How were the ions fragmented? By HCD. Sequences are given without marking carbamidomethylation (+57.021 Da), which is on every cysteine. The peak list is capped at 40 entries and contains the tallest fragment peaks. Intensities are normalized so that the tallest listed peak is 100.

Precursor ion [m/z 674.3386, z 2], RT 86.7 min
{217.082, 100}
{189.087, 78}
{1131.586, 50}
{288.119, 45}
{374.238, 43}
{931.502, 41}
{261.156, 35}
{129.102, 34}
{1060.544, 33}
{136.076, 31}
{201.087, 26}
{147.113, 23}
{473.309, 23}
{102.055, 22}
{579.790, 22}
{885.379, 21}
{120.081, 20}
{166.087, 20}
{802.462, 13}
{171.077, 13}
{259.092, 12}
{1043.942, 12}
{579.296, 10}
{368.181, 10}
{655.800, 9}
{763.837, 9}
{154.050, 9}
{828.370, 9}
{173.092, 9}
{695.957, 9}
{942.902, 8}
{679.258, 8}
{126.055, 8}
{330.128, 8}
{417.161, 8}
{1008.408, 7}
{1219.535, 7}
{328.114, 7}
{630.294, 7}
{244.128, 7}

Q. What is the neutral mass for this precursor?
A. The m/z less the proton mass (1.00728), all multiplied by 2, is 1346.663 Da.

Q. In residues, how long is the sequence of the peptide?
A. Residue count: 12.

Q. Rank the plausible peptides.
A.
1. SEAEEESLVLNK - almost certain

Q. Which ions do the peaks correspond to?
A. 102.055 -> imm E, 129.102 -> y1-H2O, 147.113 -> y1, 173.092 -> int(EA-CO), 189.087 -> a2, 201.087 -> int(EA), 217.082 -> b2, 244.128 -> y2-NH3, 259.092 -> int(EE), 261.156 -> y2, 288.119 -> b3, 330.128 -> int(EAE), 374.238 -> y3, 417.161 -> b4, 473.309 -> y4, 802.462 -> y7, 931.502 -> y8, 1060.544 -> y9, 1131.586 -> y10

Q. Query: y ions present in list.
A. y1, y2, y3, y4, y7, y8, y9 and y10.

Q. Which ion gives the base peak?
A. The peak at m/z 217.082 is assigned to b2, which represents the first 2 residues (SE), charge 1+.